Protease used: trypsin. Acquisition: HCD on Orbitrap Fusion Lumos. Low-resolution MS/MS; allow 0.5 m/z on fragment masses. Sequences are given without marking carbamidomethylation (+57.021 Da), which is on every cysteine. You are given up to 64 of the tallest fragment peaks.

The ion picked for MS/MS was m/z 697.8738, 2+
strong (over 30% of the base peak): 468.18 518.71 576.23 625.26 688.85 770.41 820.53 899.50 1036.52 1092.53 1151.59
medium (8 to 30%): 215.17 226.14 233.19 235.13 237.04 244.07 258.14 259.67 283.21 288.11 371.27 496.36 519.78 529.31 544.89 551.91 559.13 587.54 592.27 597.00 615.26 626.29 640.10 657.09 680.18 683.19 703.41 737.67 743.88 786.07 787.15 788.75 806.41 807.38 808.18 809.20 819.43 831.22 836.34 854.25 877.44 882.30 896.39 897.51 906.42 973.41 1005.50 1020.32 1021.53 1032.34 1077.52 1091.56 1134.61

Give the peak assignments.
b3-H2O = 226.14, b3 = 244.07, y2 = 288.11, a5 = 468.18, y8++ = 518.71, y4 = 529.31, y9++ = 576.23, b6 = 625.26, b6 13C = 626.29, precursor-H2O++ = 688.85, y6 = 770.41, y7 = 899.50, y8 = 1036.52, y9 = 1151.59

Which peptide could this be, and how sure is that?
#1 GSVDHELQQIIR 99%

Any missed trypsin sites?
None.

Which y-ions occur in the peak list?
y2, y4, y6, y7, y8 and y9.